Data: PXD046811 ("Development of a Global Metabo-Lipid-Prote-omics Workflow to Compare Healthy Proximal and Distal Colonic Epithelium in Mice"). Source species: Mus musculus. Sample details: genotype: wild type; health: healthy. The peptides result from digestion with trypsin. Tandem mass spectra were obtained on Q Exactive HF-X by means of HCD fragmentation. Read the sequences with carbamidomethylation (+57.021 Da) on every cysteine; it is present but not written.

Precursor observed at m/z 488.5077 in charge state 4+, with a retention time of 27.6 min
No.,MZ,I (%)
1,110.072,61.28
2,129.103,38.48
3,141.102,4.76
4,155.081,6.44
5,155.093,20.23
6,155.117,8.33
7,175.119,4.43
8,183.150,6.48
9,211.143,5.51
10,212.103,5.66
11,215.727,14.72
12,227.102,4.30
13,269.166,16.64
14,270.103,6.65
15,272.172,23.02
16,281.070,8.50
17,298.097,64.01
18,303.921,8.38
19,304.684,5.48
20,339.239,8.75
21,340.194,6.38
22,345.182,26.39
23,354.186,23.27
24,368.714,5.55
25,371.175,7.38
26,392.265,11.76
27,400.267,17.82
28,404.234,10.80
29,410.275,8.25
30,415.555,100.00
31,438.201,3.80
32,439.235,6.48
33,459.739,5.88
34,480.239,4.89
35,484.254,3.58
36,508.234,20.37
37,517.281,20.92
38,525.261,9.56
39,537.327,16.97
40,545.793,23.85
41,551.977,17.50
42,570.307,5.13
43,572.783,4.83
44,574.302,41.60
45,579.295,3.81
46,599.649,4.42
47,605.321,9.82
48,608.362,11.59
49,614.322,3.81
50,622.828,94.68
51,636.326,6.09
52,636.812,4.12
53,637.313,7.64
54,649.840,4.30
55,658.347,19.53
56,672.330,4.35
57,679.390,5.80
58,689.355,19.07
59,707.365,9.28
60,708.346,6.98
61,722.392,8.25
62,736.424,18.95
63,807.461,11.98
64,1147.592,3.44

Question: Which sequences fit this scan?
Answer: HCPLKAPGGPEAGAAHKPR 99%

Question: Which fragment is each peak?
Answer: 415.555 y13 3+, 622.828 y13 2+, 298.097 b2, 110.072 imm. H, 574.302 y12 2+, 345.182 b6-H2O 2+, 545.793 y11 2+, 354.186 b6 2+, 272.172 y2, 517.281 y10 2+, 508.234 b4, 658.347 y14 2+, 689.355 b6-H2O, 736.424 y7, 400.267 y3, 551.977 y17 3+, 537.327 y4, 269.166 y4 2+, 807.461 y8, 608.362 y5, 404.234 y8 2+, 605.321 y18 3+, 707.365 b6, 339.239 int PLK, 722.392 y15 2+, 410.275 int PLKA, 371.175 int CPL, 270.103 a2, 183.150 int PL-CO, 439.235 y14 3+, 155.081 int PG, 636.326 b5, 459.739 b9 2+, 212.103 int PGG, 368.714 y7 2+, 211.143 int PL, 304.684 y5 2+, 480.239 a4, 572.783 b11 2+, 175.119 y1, 672.330 b14 2+, 227.102 int PE, 649.840 y14-NH3 2+, 636.812 b13 2+, 438.201 int PGGPE, 484.254 parent-NH3 4+, 1147.592 y12